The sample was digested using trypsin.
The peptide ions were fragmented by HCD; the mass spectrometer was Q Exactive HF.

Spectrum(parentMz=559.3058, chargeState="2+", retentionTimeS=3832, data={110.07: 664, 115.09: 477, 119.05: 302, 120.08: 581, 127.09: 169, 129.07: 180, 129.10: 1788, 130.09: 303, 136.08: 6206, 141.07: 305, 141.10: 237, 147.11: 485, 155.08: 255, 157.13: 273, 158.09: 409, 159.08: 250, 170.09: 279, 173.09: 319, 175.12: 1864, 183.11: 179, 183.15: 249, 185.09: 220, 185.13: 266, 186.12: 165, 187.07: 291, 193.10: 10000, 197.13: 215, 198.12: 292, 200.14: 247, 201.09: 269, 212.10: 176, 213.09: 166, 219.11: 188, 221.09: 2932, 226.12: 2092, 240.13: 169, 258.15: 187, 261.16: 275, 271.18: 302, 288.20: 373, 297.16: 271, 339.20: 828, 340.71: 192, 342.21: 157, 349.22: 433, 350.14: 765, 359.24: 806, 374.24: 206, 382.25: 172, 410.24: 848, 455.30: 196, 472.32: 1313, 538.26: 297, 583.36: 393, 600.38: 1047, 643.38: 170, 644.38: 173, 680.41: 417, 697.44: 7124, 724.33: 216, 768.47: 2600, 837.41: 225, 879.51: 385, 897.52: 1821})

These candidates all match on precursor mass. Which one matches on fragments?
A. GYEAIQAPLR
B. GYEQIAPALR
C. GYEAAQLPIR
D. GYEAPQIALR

Best fit: D
Per candidate, the matched b and y ions number 8 for A, 7 for B, 8 for C and 11 for D.

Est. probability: 99%
Ion assignments: immonium Y = 136.08, internal IA-CO = 157.13, y1-NH3 = 158.09, internal EA-CO = 173.09, y1 = 175.12, internal IA = 185.13, a2 = 193.10, internal PQ-CO = 198.12, internal EA = 201.09, b2 = 221.09, internal PQ = 226.12, y2-NH3 = 271.18, y2 = 288.20, internal APQ = 297.16, internal PQI = 339.20, y6-NH3(2+) = 340.71, y3-NH3 = 342.21, y6(2+) = 349.22, b3 = 350.14, y3 = 359.24, internal APQI = 410.24, y4-NH3 = 455.30, y4 = 472.32, y5-NH3 = 583.36, y5 = 600.38, y6-NH3 = 680.41, y6 = 697.44, y7 = 768.47, y8-H2O = 879.51, y8 = 897.52